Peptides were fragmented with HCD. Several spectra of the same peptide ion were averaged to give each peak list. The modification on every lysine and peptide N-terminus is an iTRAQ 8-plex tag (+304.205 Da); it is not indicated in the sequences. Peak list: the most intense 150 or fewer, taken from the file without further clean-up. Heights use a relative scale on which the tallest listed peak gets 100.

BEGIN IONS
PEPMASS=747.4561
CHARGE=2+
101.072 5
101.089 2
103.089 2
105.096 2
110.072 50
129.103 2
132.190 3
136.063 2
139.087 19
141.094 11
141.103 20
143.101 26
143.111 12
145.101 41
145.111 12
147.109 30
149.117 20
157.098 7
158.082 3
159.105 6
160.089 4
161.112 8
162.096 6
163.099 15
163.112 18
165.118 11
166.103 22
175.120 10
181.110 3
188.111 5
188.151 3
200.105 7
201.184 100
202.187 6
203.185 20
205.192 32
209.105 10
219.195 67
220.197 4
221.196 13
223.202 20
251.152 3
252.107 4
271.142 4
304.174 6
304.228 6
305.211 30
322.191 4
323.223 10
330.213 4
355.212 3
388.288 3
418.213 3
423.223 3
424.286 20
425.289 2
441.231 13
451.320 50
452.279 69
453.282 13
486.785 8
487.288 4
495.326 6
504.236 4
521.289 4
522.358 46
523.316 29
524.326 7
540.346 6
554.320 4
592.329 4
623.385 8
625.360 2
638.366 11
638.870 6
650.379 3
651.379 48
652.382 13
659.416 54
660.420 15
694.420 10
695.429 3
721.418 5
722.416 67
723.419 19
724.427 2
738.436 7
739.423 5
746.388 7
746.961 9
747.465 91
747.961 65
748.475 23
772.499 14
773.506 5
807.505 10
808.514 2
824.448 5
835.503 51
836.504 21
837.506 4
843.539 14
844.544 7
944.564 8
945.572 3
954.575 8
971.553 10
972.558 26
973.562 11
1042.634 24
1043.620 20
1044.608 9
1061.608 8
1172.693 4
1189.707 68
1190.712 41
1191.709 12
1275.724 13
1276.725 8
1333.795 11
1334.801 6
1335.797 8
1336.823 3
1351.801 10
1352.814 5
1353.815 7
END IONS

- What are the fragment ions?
  101.07 Q immonium
110.07 H immonium
181.11 HA-CO internal
200.11 AQ internal
209.11 HA internal
251.15 IH internal
271.14 AQA internal
305.21 tag ion
322.19 AIH internal
424.29 a1
425.29 a1 isotope
451.32 y1
452.28 b1
453.28 b1 isotope
486.79 b6²⁺
487.29 b6²⁺ isotope
495.33 a2
522.36 y2
523.32 b2
524.33 b2 isotope
623.39 a3
651.38 b3
652.38 b3 isotope
659.42 y3
660.42 y3 isotope
694.42 a4
695.43 a4 isotope
722.42 b4
723.42 b4 isotope
724.43 b4 2nd isotope
747.47 prec²⁺
747.96 prec²⁺ isotope
748.48 prec²⁺ 2nd isotope
772.50 y4
773.51 y4 isotope
807.51 a5
808.51 a5 isotope
835.50 b5
836.50 b5 isotope
837.51 b5 2nd isotope
843.54 y5
844.54 y5 isotope
944.56 a6
945.57 a6 isotope
972.56 b6
973.56 b6 isotope
1042.63 y7
1043.62 y7 isotope
1044.61 y7 2nd isotope

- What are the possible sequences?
  FAQAIHAK (99%)

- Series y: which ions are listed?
  y1, y2, y3, y4, y5 and y7.

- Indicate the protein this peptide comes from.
  Isocitrate lyase (aceA, P0A9G6), residues 301 to 308.

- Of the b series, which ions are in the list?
  b1, b2, b3, b4, b5 and b6.

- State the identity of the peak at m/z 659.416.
  Identity of m/z 659.416: y3 - the last 3 residues (HAK), charge 1+.